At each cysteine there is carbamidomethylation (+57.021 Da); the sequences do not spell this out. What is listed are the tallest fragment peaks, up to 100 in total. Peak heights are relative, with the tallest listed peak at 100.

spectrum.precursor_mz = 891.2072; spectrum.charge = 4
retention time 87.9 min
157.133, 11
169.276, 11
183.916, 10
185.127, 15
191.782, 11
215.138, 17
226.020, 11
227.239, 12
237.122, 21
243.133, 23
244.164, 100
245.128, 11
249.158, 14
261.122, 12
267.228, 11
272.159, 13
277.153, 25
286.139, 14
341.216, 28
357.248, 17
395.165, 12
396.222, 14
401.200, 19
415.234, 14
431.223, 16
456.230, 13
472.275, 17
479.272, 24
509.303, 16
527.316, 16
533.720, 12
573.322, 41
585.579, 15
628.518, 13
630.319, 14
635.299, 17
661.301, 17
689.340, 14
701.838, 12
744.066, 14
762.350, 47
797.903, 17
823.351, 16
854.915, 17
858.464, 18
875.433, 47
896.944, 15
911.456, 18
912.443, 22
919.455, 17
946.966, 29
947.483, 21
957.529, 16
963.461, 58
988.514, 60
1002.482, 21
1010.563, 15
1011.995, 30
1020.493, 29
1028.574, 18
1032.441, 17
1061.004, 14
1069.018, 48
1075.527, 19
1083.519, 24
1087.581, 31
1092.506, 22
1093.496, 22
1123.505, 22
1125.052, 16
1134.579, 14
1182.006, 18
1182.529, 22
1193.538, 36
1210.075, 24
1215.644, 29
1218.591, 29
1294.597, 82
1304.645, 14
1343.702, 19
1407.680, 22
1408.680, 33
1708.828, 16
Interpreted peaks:
157.13 → a2+
185.13 → b2+
286.14 → internal AVD
341.22 → internal QVL
396.22 → b4-H2O+
415.23 → internal PFVA
431.22 → internal SPFV
509.30 → b5-H2O+
527.32 → b5+
661.30 → y5+
762.35 → y6+
854.92 → y14++
858.46 → b8+
875.43 → y7+
911.46 → y15++
946.97 → y16++
957.53 → b9+
988.51 → y8+
1002.48 → y17-H2O++
1010.56 → b10-H2O+
1028.57 → b10+
1087.58 → y9+
1125.05 → y19++
1215.64 → y10+
1343.70 → y11+
1708.83 → y14+
Best match: LAQTLSPFVAVDALNEALDSYQQVLLTHYGER (99%)
PTMs: none
Chemical formula: C160H249N41O51
Intensity explained: 31%
Observed mass: 3560.800 Da

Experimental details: Protease used: trypsin. Fragment spectra were generated by HCD and measured on Orbitrap Fusion Lumos.